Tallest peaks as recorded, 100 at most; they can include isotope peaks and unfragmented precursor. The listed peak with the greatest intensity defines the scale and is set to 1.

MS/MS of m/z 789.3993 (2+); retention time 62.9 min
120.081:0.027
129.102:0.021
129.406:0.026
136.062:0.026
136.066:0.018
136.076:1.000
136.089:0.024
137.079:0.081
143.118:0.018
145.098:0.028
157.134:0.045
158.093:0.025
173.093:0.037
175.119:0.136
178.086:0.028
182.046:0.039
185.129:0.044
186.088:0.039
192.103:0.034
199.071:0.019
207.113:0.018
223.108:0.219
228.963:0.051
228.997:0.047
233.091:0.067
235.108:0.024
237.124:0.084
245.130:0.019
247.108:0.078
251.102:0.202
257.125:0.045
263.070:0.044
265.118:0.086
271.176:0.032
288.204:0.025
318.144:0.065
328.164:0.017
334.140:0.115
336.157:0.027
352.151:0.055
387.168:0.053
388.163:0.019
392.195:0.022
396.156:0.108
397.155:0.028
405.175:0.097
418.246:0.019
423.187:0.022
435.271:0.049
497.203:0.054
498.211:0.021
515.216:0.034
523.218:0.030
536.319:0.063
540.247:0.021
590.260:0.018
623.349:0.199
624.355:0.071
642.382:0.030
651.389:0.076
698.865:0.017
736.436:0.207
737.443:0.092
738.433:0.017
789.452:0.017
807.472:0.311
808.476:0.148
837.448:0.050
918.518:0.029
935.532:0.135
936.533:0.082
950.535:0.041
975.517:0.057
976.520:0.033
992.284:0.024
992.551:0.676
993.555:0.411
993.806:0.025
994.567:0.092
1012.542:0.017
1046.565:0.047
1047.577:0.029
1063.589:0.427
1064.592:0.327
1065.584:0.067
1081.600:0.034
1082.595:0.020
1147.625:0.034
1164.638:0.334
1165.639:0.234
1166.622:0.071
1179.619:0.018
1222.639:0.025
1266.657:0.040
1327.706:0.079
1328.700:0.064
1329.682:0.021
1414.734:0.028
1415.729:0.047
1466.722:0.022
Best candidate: YSYTAGQALSTFLR - 99%
Formula: C72H108N18O22; Backbone bonds with an ion: 13 of 13; Observed mass: 1576.784 Da; Order not shown by the fragments: none
Fragment matches:
- F immonium, 120.081
- Y immonium, 136.076
- Y immonium iso1, 137.079
- int. TA-CO, 145.098
- int. AL-CO, 157.134
- y1-NH3, 158.093
- int. TA, 173.093
- y1, 175.119
- int. AL, 185.129
- int. GQ, 186.088
- a2, 223.108
- b2-H2O, 233.091
- int. YT-CO, 237.124
- int. YT-H2O, 247.108
- b2, 251.102
- int. AGQ, 257.125
- int. YT, 265.118
- y2-NH3, 271.176
- y2, 288.204
- int. YTA-H2O, 318.144
- int. AGQA, 328.164
- int. SYT-H2O, 334.140
- int. YTA, 336.157
- int. SYT, 352.151
- b3-H2O, 396.156
- b3-H2O iso1, 397.155
- y3-NH3, 418.246
- int. SYTA, 423.187
- y3, 435.271
- b4-H2O, 497.203
- b4-H2O iso1, 498.211
- b4, 515.216
- y4, 536.319
- y5, 623.349
- y5 iso1, 624.355
- y13-H2O^2, 698.865
- y6, 736.436
- y6 iso1, 737.443
- y7, 807.472
- y7 iso1, 808.476
- y8, 935.532
- y8 iso1, 936.533
- y9, 992.551
- y9 iso1, 993.555
- y9 iso2, 994.567
- y10-NH3, 1046.565
- y10-NH3 iso1, 1047.577
- y10, 1063.589
- y10 iso1, 1064.592
- y11, 1164.638
- y11 iso1, 1165.639
- y12, 1327.706
- y12 iso1, 1328.700
- y13, 1414.734
- y13 iso1, 1415.729

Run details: Recorded for this sample: organism: Metallosphaera javensis and Candidatus Micrarchaeota ARM-1; material: whole cells; treatment: co-culture with symbiont ARM-1. The protease used was trypsin. The fragmentation method was HCD, and the measurements were made on Orbitrap Exploris 480.